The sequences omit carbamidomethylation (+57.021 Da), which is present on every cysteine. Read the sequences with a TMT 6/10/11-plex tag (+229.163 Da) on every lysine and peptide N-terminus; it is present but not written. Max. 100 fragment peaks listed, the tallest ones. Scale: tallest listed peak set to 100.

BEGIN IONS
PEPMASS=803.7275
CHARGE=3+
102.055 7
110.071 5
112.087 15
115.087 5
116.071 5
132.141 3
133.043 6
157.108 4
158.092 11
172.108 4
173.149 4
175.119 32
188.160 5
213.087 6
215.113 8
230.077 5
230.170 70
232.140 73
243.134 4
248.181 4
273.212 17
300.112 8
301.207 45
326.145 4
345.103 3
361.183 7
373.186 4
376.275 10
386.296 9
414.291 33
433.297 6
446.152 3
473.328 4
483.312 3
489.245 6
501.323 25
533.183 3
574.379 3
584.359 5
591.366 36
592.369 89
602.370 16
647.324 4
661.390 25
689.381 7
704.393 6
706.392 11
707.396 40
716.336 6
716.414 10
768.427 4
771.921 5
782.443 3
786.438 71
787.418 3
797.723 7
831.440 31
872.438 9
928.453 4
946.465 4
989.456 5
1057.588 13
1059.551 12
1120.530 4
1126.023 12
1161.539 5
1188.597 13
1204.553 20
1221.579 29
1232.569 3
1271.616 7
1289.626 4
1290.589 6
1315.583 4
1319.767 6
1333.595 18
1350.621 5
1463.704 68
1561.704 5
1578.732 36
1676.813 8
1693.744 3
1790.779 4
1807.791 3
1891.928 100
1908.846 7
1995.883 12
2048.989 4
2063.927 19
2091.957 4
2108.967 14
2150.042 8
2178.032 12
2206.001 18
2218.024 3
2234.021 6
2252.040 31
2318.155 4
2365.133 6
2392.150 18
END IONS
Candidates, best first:
#1 ALSTNDDIETACRPFQEGR, probability 0.99
Mods: only the fixed ones | Mass error: +0.6 ppm | Bonds covered: 15 of 18 | Precursor neutral mass: 2408.161 Da
Assignments: immonium E 102.055, immonium R-NH3 112.087, immonium C(cam) 133.043, y1-H2O 157.108, y1-NH3 158.092, y1 175.119, y2-NH3 215.113, internal ND 230.077, cleaved tag 230.170, y2 232.140, internal IE 243.134, a1 273.212, b1 301.207, internal NDD 345.103, y3 361.183, internal PFQ 373.186, a2 386.296, b2 414.291, internal TNDD 446.152, a3 473.328, b3-H2O 483.312, y4 489.245, b3 501.323, a4 574.379, b4-H2O 584.359, b4 602.370, y6-NH3 716.336, b5 716.414, parent-H2O(3+) 797.723, b6 831.440, y7-NH3 872.438, b7-H2O 928.453, b7 946.465, b8 1059.551, y9 1120.530, b9 1188.597, y10-NH3 1204.553, y10 1221.579, y11-NH3 1333.595, y11 1350.621, y12 1463.704, y13-NH3 1561.704, y13 1578.732, b13 1676.813, y14 1693.744, y15-NH3 1790.779, y15 1807.791, y16 1908.846, y17 1995.883, b16 2048.989, y18 2108.967, a17 2150.042, b17 2178.032, b18-NH3 2218.024

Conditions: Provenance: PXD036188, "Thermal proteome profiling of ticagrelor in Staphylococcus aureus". Material from Staphylococcus aureus was analysed. The protease used was trypsin. Instrument = Q Exactive.